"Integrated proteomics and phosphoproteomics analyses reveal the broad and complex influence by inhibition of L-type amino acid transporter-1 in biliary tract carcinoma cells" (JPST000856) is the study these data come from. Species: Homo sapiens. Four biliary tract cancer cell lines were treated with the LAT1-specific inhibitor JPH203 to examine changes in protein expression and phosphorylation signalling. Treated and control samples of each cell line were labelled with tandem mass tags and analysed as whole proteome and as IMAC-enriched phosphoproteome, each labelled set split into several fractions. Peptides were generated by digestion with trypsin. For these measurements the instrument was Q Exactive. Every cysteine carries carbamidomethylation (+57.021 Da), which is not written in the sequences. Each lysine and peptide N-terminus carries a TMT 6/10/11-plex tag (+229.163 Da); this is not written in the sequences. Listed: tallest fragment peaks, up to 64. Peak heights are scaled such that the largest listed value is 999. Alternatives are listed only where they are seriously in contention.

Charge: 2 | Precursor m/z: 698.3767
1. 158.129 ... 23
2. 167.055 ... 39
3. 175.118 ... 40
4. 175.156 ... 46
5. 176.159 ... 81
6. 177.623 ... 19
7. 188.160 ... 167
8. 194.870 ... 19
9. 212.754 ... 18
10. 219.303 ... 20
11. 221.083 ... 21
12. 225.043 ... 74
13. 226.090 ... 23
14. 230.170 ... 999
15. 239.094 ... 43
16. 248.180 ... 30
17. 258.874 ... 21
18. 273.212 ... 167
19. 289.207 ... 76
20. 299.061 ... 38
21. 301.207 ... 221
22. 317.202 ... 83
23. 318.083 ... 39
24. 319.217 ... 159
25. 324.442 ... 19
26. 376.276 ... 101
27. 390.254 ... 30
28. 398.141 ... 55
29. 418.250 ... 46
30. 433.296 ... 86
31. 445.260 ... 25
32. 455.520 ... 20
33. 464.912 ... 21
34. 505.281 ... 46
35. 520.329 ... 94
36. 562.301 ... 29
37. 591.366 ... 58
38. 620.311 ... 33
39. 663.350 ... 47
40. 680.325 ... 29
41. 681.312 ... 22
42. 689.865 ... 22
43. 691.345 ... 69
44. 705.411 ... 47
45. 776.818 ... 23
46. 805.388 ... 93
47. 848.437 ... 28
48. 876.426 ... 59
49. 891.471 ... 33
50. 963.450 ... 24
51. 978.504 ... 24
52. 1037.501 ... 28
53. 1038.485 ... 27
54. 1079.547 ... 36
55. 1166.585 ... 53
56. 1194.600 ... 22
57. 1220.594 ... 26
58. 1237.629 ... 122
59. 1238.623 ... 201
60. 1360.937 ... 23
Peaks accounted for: 376.276 = y1, 433.296 = y2, 520.329 = y3, 591.366 = y4, 705.411 = y5, 891.471 = y7, 978.504 = y8, 1079.547 = y9, 317.202 = b1, 418.250 = b2, 505.281 = b3, 562.301 = b4, 691.345 = b5, 805.388 = b6, 876.426 = b7, 963.450 = b8, 289.207 = a1, 390.254 = a2, 663.350 = a5, 689.865 = p-NH3²⁺, 230.170 = cleaved tag
Ranked matches:
* STSGENASGK (near certain)
Mods: only the fixed ones
Intensity explained: 50%
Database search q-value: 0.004
Organism: Homo sapiens
Observed mass: 1394.739 Da